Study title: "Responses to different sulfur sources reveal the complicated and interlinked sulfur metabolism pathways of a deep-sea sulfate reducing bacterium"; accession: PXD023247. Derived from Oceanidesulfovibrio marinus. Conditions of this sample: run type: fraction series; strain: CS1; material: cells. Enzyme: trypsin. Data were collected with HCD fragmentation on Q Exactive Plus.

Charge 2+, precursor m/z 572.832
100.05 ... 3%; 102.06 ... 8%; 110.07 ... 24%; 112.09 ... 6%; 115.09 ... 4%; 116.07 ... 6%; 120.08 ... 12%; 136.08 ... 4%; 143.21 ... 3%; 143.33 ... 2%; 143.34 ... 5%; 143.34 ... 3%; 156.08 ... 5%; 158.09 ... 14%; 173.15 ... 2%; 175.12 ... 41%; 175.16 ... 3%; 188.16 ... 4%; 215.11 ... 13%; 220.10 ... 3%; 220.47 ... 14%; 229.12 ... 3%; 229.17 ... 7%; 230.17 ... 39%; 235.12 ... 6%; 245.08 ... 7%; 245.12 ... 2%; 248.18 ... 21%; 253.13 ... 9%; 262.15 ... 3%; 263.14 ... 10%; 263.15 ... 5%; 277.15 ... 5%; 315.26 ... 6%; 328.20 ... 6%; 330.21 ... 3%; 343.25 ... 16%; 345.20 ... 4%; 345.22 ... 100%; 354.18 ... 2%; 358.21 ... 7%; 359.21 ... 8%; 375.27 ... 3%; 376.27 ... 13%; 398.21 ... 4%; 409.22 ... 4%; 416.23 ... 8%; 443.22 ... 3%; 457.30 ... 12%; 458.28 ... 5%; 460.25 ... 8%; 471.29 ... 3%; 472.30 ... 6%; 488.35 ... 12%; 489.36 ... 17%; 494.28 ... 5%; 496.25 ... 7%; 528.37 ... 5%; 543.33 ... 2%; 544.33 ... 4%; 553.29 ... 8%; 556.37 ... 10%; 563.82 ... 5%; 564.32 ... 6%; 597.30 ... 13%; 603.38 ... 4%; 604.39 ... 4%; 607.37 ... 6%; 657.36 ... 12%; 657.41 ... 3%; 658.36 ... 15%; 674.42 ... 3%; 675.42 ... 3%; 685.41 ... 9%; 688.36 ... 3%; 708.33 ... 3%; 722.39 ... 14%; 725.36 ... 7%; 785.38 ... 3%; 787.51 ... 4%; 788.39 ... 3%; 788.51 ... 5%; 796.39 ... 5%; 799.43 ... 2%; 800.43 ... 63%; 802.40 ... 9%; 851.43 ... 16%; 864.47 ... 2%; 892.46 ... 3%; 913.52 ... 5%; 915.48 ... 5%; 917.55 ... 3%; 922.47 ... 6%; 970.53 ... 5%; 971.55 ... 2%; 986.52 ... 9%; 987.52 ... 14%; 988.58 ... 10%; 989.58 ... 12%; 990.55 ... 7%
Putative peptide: (+229.16)-LNVEDLGR
Reliability: 99%
Alternative assignments: -
Chemical formula: C46[13C]4H86N13[15N]O16 | Monoisotopic mass: 1143.6451 Da | Intensity explained: 44% | Backbone bonds with an ion: 7 of 7 | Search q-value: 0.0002 | Protein: Transcription termination/antitermination protein NusA (nusA, A0A6P1ZGN3) | Precursor neutral mass: 1143.649 Da
Matched peaks:
345.22	y3
800.43	b5
175.12	y1
230.17	intact tag
343.25	b1
158.09	y1-NH3
215.11	y2-NH3
457.30	b2
556.37	b3
802.40	y7
685.41	b4
460.25	y4
102.06	Imm-E
315.26	a1
564.32	precursor-NH3^2+
112.09	Imm-R-NH3
328.20	y3-NH3
970.53	b7
913.52	b6
528.37	a3
563.82	precursor-H2O^2+
443.22	y4-NH3
688.36	y6
657.41	a4
785.38	y7-NH3